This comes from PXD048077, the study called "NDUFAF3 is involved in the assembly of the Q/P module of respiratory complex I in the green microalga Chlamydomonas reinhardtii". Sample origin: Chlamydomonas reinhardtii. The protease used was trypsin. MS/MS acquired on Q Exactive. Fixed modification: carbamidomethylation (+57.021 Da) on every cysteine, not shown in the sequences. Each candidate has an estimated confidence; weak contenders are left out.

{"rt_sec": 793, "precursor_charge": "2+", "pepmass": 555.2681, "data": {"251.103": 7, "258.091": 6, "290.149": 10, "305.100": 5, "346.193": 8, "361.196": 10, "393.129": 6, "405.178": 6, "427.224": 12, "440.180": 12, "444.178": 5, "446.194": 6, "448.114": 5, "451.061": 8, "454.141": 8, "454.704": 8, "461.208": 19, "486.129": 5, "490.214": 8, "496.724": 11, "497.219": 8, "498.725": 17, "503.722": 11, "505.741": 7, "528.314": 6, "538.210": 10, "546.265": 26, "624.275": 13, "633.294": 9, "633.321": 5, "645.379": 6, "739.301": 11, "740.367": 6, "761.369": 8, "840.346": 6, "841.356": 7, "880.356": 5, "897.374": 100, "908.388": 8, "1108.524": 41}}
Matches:
1) LVGTDYN[Deamidated]GNR (confidence 0.50)
2) LVGTDYNGN[Deamidated]R (confidence 0.50)
Same sequence; the site is what is uncertain.
Organism: Chlamydomonas reinhardtii
Labelled peaks under the best match: y8-H2O^2+ (440.180) | y4-NH3 (444.178) | y4 (461.208) | y9-NH3^2+ (490.214) | y9^2+ (498.725) | prec-H2O^2+ (546.265) | y5 (624.275) | y6 (739.301) | y7 (840.346) | y8-NH3 (880.356) | y8 (897.374)